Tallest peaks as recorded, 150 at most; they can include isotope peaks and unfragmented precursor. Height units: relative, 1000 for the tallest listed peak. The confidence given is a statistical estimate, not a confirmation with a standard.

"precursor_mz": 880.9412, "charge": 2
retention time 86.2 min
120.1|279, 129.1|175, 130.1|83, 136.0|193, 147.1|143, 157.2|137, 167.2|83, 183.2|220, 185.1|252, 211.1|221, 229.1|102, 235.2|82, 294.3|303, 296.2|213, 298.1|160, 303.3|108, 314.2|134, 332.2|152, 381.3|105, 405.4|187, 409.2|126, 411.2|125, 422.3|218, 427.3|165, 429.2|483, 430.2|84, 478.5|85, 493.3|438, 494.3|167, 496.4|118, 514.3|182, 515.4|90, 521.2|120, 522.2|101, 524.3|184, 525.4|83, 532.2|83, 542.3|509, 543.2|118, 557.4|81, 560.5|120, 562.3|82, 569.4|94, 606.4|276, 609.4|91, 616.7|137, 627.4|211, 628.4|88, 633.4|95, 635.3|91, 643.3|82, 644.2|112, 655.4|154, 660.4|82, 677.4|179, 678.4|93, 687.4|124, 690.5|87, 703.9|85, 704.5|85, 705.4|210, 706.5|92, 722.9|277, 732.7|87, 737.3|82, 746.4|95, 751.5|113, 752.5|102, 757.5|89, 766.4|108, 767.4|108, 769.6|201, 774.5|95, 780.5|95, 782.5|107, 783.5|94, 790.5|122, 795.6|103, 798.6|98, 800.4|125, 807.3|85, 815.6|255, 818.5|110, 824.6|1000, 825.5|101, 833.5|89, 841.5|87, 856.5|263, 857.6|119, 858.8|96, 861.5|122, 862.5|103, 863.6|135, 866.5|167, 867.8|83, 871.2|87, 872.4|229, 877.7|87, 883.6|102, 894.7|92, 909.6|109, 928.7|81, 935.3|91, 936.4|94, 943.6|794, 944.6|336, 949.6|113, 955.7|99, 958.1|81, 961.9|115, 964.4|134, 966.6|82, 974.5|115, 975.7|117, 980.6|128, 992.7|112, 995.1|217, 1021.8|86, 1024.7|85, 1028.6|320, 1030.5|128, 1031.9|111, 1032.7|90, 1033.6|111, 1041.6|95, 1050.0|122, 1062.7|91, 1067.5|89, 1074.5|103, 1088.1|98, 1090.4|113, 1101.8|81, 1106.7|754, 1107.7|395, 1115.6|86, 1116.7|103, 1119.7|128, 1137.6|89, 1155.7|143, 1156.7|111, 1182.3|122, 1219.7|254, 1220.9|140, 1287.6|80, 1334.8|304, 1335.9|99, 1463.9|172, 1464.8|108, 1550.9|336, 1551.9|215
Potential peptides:
* LPSEDLYSSYLAQFK 0.99
Modified residues: none
Calculated monoisotopic mass: 1759.8669 Da
Mass error: +0.6 ppm
Explained intensity: 44%
Bond coverage: 14 of 14
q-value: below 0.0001
Species: Toxoplasma gondii
Neutral mass: 1759.868 Da
Order not fixed by the main ion series: none
What each peak is: imm(F) at 120.1; y1 at 147.1; a2 at 183.2; b2 at 211.1; y2 at 294.3; y3 at 422.3; b4 at 427.3; y7^2 at 429.2; y4 at 493.3; y4 isotope at 494.3; a5 at 514.3; b5-18 at 524.3; b5-18 isotope at 525.4; b5 at 542.3; b5 isotope at 543.2; y5 at 606.4; a6 at 627.4; b6 at 655.4; y6-18 at 751.5; y6 at 769.6; b7 at 818.5; y14^2 at 824.6; y7 at 856.5; y7 isotope at 857.6; y8 at 943.6; y8 isotope at 944.6; y9 at 1106.7; y9 isotope at 1107.7; b10-18 at 1137.6; y10 at 1219.7; y10 isotope at 1220.9; y11 at 1334.8; y11 isotope at 1335.9; y12 at 1463.9; y12 isotope at 1464.8; y13 at 1550.9; y13 isotope at 1551.9

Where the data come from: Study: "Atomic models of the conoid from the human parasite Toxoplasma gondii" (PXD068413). Species of origin: Toxoplasma gondii. Protease for the digest: trypsin. Instrument of acquisition: Orbitrap Eclipse. MS2 resolution: low (0.5 m/z tolerance).